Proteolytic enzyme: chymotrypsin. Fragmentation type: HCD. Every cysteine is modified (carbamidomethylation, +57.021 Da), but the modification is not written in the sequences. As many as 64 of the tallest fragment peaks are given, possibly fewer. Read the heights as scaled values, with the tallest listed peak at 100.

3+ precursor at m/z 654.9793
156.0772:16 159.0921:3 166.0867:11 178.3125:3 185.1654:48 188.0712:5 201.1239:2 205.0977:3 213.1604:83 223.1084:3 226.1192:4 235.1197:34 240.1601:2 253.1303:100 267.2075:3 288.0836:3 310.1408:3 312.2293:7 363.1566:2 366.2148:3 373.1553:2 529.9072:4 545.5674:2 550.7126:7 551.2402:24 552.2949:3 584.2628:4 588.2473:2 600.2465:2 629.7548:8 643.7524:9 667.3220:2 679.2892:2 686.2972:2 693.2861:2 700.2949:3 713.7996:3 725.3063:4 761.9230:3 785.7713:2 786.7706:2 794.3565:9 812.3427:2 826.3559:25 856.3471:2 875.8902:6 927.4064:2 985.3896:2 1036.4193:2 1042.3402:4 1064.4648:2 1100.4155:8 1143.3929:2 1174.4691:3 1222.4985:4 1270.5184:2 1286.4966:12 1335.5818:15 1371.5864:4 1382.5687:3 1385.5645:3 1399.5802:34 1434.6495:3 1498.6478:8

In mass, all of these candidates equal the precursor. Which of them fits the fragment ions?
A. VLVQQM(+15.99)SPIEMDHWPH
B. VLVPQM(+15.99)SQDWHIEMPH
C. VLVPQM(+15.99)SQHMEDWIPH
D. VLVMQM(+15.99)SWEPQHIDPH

Answer: C, VLVPQM(+15.99)SQHMEDWIPH.

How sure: secure
Peak identities:
156.0772: y1
159.0921: imm. W
185.1654: a2
213.1604: b2
226.1192: int PQ
235.1197: y2-H2O
253.1303: y2
312.2293: b3
366.2148: y3
373.1553: int PQM(+15.99)
551.2402: y13+++
552.2949: y4
584.2628: y14+++
588.2473: y9-NH3++
667.3220: y5
713.7996: y11++
725.3063: int PQM(+15.99)SQH
794.3565: y13-CH4SO++
826.3559: y13++
875.8902: y14++
927.4064: y7
1064.4648: y8